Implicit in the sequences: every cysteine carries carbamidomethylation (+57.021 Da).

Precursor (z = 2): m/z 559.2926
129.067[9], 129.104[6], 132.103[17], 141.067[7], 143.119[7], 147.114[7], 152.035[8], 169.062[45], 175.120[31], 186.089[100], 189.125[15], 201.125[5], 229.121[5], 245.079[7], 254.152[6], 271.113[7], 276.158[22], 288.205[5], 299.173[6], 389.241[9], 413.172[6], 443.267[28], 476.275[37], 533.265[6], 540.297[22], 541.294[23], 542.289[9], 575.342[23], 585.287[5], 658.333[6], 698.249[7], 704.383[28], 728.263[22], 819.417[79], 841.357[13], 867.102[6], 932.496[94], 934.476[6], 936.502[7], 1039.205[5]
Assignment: GQLDEVSLEK (99%)
Modified residues: none | Calculated monoisotopic mass: 1116.5663 Da | Precursor error: +3.9 ppm | Matched intensity: 62% | From protein: BAG family molecular chaperone regulator 5 (BAG5, Q9UL15) | Protein positions: 315-324 | Organism: Homo sapiens | Precursor neutral mass: 1116.571 Da
Matched peaks: 129.10 is y1-H2O, 147.11 is y1, 169.06 is b2-NH3, 186.09 is b2, 201.13 is internal-SL, 229.12 is internal-LD, 245.08 is internal-DE, 276.16 is y2, 299.17 is b3, 389.24 is y3, 476.28 is y4, 575.34 is y5, 704.38 is y6, 819.42 is y7, 932.50 is y8

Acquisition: Sampled organism(s): Homo sapiens. The spectra were recorded with HCD fragmentation.